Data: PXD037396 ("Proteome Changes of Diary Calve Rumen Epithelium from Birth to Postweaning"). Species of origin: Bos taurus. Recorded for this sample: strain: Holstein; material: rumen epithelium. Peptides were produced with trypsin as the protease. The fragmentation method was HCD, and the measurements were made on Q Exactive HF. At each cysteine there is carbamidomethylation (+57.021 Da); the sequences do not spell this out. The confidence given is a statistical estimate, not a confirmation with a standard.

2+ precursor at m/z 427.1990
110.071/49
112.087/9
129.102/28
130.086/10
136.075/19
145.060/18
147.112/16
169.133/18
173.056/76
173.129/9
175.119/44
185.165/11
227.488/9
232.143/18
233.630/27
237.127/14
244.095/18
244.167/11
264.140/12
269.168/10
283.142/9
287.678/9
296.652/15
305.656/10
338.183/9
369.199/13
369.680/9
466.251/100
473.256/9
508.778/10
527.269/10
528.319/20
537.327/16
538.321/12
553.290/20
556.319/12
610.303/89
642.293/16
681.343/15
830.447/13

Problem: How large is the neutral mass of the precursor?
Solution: 852.383 Da, the result of (m/z minus 1.00728) times 2.

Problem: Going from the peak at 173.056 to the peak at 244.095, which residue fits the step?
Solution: Delta = 71.039; match: alanine (A) (residue mass 71.037).

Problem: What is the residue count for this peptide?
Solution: 9 residues in total.

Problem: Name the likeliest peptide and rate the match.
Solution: DGAGSPHGR
Probability: 99%

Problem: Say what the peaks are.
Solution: {"imm(H)": 110.071, "imm(R-NH3)": 112.087, "a2": 145.060, "b2": 173.056, "y1": 175.119, "y2": 232.143, "y4^2": 233.630, "b3": 244.095, "y6-H2O^2": 296.652, "y6^2": 305.656, "y3": 369.199, "y8^2": 369.680, "y4": 466.251, "y5": 553.290, "y6": 610.303, "y7": 681.343}

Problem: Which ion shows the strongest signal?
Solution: That peak, m/z 466.251, is y4: the last 4 residues (PHGR), charge 1+.

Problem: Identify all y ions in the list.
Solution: y1, y2, y3, y4, y5, y6, y7 and y8.

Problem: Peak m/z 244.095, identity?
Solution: At m/z 244.095: b3, corresponding to the first 3 residues (DGA), charge 1+.